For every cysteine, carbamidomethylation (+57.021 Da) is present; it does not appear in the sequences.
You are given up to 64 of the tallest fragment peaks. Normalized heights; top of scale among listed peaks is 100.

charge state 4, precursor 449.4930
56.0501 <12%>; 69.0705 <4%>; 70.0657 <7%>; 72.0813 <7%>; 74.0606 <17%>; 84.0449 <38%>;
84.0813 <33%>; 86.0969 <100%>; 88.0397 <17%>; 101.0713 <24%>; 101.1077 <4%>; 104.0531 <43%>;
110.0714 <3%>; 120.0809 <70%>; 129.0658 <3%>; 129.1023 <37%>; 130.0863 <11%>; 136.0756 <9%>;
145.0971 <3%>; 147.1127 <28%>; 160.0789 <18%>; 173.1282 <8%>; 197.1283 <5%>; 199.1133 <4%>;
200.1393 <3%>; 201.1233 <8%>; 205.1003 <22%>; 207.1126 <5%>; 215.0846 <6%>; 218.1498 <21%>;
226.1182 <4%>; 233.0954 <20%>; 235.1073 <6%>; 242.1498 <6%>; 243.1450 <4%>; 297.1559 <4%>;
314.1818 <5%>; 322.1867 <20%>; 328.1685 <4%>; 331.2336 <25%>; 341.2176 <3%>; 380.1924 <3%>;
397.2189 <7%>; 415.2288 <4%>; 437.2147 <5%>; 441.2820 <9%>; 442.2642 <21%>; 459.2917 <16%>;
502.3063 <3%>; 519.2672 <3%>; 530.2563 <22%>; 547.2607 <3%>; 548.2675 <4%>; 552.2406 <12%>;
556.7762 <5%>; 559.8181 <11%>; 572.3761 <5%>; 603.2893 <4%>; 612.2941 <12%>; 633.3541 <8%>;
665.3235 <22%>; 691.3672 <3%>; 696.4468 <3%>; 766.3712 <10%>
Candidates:
1. KNATDFDRFQIQLAK (0.99)
PTMs: none | Precursor mass error: +0.3 ppm | Bonds covered: 12 of 14 | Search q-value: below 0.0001 | Measured neutral mass: 1793.943 Da | Stretches of unproven order: K1-N2, R8-F9
Peak labels:
86.0969,imm L/I
120.0809,imm F
84.0449,imm Q-NH3
129.1023,y_1-H2O
84.0813,imm K-NH3
147.1127,y_1
331.2336,y_3
101.0713,imm Q
530.2563,b_5
218.1498,y_2
442.2642,y_4-NH3
88.0397,imm D
74.0606,y_1++
459.2917,y_4
612.2941,b_10++
559.8181,y_9++
130.0863,y_1-NH3
441.2820,y_4-H2O
201.1233,y_2-NH3
633.3541,y_10++
397.2189,b_4-H2O
242.1498,internal-QI
314.1818,b_3
572.3761,y_5
101.1077,a_1
243.1450,b_2
226.1182,b_2-NH3
548.2675,b_9++
199.1133,b_4-H2O++
603.2893,b_10-H2O++
415.2288,b_4
297.1559,b_3-NH3
200.1393,y_2-H2O
547.2607,internal-DRFQ
502.3063,y_8++

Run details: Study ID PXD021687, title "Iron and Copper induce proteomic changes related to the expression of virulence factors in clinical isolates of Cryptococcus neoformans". The specimen is from Cryptococcus neoformans VNI. Conditions of this sample: strain: clinical isolate 2807 (VNI); material: cytoplasmic protein extract of yeast cells; medium: minimal medium. Protein cleavage by trypsin. Recorded on Q Exactive HF.